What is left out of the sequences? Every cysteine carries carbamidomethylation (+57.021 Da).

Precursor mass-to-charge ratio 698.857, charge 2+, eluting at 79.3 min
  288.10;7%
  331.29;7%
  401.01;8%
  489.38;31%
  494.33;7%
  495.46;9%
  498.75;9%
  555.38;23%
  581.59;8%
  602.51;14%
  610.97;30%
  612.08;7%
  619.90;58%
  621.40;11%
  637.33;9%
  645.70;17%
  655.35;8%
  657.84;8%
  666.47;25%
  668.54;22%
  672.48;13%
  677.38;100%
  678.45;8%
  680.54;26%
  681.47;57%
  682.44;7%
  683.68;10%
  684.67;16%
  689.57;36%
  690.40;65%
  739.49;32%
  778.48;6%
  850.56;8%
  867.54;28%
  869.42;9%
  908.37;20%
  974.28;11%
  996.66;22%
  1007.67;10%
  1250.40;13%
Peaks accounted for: 288.10: b2, 331.29: y3, 401.01: b3, 489.38: y5, 498.75: y9++, 555.38: y10++, 602.51: y6, 610.97: y11-H2O++, 619.90: y11++, 689.57: parent-H2O++, 739.49: y7, 778.48: b6-NH3, 850.56: y8-NH3, 867.54: y8, 908.37: b7, 996.66: y9, 1250.40: b11
Proposed peptide: (carb)-DELEQHLGTIAK, 70%

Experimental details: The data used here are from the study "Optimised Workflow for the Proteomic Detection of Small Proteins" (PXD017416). Sample from Bacillus subtilis subsp. subtilis str. 168. The digestion used trypsin. Peptides were fragmented with CID. Fragments were measured at unit resolution, so match them within 0.5 m/z.